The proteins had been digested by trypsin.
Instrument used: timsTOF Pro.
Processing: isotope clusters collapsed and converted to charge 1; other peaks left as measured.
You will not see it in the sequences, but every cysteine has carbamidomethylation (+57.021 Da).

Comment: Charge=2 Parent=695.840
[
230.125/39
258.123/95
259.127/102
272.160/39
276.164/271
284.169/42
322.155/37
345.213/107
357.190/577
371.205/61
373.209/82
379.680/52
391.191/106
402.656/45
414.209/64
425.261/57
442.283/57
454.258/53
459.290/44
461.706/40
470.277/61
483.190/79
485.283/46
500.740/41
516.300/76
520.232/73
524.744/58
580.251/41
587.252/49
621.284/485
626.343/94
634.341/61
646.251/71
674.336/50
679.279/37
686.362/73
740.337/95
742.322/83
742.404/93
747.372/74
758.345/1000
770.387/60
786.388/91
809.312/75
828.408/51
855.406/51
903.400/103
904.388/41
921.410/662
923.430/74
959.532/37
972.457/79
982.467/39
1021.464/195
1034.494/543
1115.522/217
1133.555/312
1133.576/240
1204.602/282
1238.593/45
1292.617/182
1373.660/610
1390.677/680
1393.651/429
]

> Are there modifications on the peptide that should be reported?
No, none to report.

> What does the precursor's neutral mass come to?
1389.665 Da, the result of (m/z minus 1.00728) times 2.

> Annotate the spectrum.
{"230.125": "a2", "258.123": "b2", "276.164": "y2", "357.190": "b3", "379.680": "y6^2", "391.191": "y3", "442.283": "a4", "470.277": "b4", "500.740": "b8^2", "520.232": "y4", "621.284": "y5", "740.337": "y6-H2O", "742.404": "a6", "758.345": "y6", "770.387": "b6", "903.400": "y7-H2O", "904.388": "y7-NH3", "921.410": "y7", "982.467": "b8-H2O", "1034.494": "y8", "1115.522": "b9", "1133.555": "y9", "1204.602": "y10", "1390.677": "p"}

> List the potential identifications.
WAVLYHTEDTR (very strong)